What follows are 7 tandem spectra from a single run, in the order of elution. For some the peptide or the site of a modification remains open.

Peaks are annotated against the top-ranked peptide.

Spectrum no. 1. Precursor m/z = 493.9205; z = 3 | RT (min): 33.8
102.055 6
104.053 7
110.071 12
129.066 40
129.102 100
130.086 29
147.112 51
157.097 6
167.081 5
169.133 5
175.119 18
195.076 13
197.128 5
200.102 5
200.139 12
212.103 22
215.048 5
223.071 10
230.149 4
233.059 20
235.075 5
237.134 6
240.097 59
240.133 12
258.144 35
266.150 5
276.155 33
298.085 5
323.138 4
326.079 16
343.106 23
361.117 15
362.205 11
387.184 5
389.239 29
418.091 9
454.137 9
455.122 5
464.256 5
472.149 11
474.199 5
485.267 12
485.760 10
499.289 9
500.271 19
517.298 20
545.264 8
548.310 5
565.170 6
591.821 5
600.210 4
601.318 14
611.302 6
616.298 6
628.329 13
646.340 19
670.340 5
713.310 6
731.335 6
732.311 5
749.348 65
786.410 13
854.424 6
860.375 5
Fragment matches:
- E immonium, 102.055
- y1-H2O, 129.102
- y1-NH3, 130.086
- y1, 147.112
- b2, 200.139
- y2-H2O, 258.144
- y2, 276.155
- y3-H2O, 387.184
- y10-H3PO4++, 548.310
- y11-H3PO4++, 591.821
- y5, 601.318
- y6-H3PO4, 670.340
Interpretation: AKSPVTKS[Phospho]PVEEK
P(correct): 0.90
Other possibilities: AKS[Phospho]PVTKSPVEEK (0.05)
Chemical formula: C61H107N16O24P

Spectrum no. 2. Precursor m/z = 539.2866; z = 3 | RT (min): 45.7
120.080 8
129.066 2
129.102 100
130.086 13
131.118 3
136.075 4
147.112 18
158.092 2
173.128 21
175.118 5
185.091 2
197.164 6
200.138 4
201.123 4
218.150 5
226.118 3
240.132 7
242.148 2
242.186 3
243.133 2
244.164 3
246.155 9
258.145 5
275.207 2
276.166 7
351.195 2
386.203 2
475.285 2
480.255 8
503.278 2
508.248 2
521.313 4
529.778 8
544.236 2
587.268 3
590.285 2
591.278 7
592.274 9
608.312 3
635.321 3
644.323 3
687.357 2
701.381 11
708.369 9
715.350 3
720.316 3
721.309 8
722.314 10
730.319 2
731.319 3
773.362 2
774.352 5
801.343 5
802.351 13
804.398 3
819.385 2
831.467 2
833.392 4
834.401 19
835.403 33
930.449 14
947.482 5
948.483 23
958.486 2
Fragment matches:
- y1-H2O, 129.102
- y1-NH3, 130.086
- y1, 147.112
- a2, 173.128
- y2-H2O, 200.138
- b2, 201.123
- y2, 218.150
- y6++, 351.195
- y4, 475.285
- y11-H2O++, 635.321
- y11++, 644.323
- y6, 701.381
- y12++, 708.369
Interpretation: TVKEEAEKPEKEAK
P(correct): 0.90
Chemical formula: C69H118N18O26 | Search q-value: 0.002

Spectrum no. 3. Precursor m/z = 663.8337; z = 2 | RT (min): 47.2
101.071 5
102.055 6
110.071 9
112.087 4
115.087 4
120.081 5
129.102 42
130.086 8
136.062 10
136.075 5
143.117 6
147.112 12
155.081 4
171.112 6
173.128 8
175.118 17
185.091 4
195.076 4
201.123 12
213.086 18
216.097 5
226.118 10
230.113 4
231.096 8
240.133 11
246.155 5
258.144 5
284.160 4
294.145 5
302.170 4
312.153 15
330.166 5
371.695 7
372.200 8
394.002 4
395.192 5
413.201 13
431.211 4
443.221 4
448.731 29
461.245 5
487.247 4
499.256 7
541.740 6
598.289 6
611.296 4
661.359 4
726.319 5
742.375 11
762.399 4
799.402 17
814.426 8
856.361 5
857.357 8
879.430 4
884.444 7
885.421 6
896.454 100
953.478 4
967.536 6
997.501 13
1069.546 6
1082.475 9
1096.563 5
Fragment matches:
- Q immonium, 101.071
- a1, 102.055
- R-NH3 immonium, 112.087
- internal-PG, 155.081
- internal-TV-CO, 173.128
- y1, 175.118
- internal-TV, 201.123
- b2-H2O, 213.086
- b2, 231.096
- a3, 302.170
- b3-H2O, 312.153
- b3, 330.166
- y6++, 371.695
- b4-H2O, 413.201
- b4, 431.211
- y8++, 448.731
- y9++, 499.256
- y6, 742.375
- y7, 799.402
- y8-NH3, 879.430
- y8, 896.454
- y9, 997.501
- y10, 1096.563
Interpretation: ETVTPGPNVQER
P(correct): 0.99
Chemical formula: C55H91N17O21 | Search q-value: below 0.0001

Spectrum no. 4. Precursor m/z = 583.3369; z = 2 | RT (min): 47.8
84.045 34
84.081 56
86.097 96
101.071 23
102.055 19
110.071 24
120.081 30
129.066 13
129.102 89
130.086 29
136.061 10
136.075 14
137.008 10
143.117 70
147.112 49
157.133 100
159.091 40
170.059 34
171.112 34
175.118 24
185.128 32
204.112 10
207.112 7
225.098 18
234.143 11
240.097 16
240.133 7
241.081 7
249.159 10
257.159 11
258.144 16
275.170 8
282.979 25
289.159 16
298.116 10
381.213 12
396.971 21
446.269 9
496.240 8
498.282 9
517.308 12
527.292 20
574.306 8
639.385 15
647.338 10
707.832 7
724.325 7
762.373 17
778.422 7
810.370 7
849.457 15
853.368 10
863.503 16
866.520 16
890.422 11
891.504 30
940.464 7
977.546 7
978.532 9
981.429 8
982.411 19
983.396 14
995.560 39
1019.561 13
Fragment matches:
- E-H2O immonium, 84.045
- K-NH3 immonium, 84.081
- L/I immonium, 86.097
- Q immonium, 101.071
- E immonium, 102.055
- y1-H2O, 129.102
- y1-NH3, 130.086
- a2, 143.117
- y1, 147.112
- b2, 171.112
- y2-H2O, 257.159
- y2-NH3, 258.144
- y2, 275.170
- y9++, 498.282
- b5, 527.292
- y6, 639.385
- b8, 778.422
- a9, 863.503
- y8, 866.520
- b9, 891.504
- y9-H2O, 977.546
- y9-NH3, 978.532
- y9, 995.560
- b10, 1019.561
Interpretation: AVEARPPGLQK
P(correct): 0.99
Chemical formula: C51H88N16O15 | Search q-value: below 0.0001

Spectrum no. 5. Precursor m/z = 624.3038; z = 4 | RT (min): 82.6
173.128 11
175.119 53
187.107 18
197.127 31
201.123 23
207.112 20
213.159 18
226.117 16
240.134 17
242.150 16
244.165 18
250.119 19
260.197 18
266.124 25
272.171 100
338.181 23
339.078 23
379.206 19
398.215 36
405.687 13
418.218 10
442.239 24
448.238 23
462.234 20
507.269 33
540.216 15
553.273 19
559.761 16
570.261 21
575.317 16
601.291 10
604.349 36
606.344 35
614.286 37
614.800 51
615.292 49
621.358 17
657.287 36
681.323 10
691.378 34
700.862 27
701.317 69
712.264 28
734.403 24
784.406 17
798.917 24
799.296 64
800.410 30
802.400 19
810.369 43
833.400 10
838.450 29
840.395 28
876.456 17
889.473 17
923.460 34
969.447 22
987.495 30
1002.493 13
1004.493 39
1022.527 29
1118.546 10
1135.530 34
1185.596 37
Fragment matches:
- y1, 175.119
- internal-HGA, 266.124
- y2, 272.171
- b8++, 405.687
- y4-H3PO4, 442.239
- b9++, 462.234
- y4, 540.216
- b5, 553.273
- y6-H3PO4, 614.286
- b7, 681.323
- b13++, 700.862
- y7-H3PO4, 701.317
- y6, 712.264
- b15++, 798.917
- y7, 799.296
- b8, 810.369
- b9, 923.460
- b10, 1022.527
- b11, 1185.596
Interpretation: AKTDHGAEIVYKSPVVSGDTS[Phospho]PR
P(correct): 0.85
Other possibilities: AKTDHGAEIVYKSPVVSGDT[Phospho]SPR (0.15)
Chemical formula: C104H169N30O39P

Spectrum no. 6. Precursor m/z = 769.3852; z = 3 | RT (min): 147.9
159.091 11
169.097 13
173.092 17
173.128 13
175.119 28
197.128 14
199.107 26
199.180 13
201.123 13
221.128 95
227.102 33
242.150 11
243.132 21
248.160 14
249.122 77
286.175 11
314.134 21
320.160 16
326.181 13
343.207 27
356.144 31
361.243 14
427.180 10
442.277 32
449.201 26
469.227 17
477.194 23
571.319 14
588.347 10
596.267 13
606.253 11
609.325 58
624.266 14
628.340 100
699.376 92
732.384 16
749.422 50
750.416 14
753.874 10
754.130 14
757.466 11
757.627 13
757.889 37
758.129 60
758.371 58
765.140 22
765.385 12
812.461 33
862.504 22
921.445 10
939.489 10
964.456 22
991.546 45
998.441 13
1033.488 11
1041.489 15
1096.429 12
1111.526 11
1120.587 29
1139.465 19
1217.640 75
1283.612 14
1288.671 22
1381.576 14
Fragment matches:
- b2, 173.092
- y1, 175.119
- internal-LAG, 242.150
- b3, 286.175
- y3-NH3, 326.181
- y3, 343.207
- y4, 442.277
- y7, 699.376
- y8, 812.461
- b12-H3PO4, 1041.489
- b12, 1139.465
- b14-H3PO4, 1283.612
- b14, 1381.576
Interpretation: TALPTSGSS[Phospho]AGELELLAGEVPAR
P(correct): 0.25
Other possibilities: TALPTS[Phospho]GSSAGELELLAGEVPAR (0.25); TALPTSGS[Phospho]SAGELELLAGEVPAR (0.20); TALPT[Phospho]SGSSAGELELLAGEVPAR (0.20)
Probably co-isolated: TFAPEEISAMVLTK, charge 2, m/z 768.90; its peaks: y2 248.160, b2 249.122, b3 320.160, y3 361.243, y7 749.422, y8 862.504, y9 991.546, y10 1120.587, y11 1217.640

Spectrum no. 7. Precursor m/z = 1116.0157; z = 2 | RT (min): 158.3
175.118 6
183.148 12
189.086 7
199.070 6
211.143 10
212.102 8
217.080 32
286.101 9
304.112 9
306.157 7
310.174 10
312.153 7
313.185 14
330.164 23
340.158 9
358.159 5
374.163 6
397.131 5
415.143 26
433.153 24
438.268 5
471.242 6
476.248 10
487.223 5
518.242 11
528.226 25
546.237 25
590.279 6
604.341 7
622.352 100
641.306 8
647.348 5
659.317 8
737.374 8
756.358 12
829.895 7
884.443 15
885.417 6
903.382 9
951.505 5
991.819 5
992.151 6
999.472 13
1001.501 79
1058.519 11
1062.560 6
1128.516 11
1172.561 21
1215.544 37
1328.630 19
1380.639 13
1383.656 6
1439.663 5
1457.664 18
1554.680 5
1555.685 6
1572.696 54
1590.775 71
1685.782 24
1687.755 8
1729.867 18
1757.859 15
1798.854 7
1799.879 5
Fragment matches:
- a2, 189.086
- b2-H2O, 199.070
- b2, 217.080
- b3-H2O, 286.101
- b3, 304.112
- y2, 310.174
- internal-SEL-H2O, 312.153
- internal-PSK, 313.185
- internal-SEL, 330.164
- internal-IDE, 358.159
- b4-H2O, 415.143
- b4, 433.153
- y3, 438.268
- internal-ELID, 471.242
- internal-PSKY, 476.248
- a5, 518.242
- b5-H2O, 528.226
- b5, 546.237
- y5-H2O, 604.341
- y5, 622.352
- b6-H2O, 641.306
- b6, 659.317
- y6, 737.374
- y7, 884.443
- b8, 903.382
- y8, 999.472
- y9, 1128.516
- y10, 1215.544
- y11, 1328.630
- y12-H2O, 1439.663
- y12, 1457.664
- y13-H2O, 1554.680
- y13-H2O M+1, 1555.685
- y13, 1572.696
- y14, 1685.782
- y15, 1798.854
Interpretation: SESELIDELSEDFDPSKYK
P(correct): 0.99
Chemical formula: C97H147N21O39 | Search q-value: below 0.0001

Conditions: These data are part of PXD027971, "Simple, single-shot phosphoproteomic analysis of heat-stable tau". Species listed for the study: Macaca mulatta and Rattus norvegicus. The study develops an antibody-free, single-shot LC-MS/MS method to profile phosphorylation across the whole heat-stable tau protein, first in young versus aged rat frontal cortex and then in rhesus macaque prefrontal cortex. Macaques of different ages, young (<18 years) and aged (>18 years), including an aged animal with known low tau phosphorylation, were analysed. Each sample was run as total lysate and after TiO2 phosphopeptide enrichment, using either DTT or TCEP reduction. Sample details: material: dorsolateral prefrontal cortex; time: 25.3 years of age; age group: aged; extract: heat-stable fraction, total lysate (unenriched). Digestion enzyme: trypsin. Instrument = Q Exactive.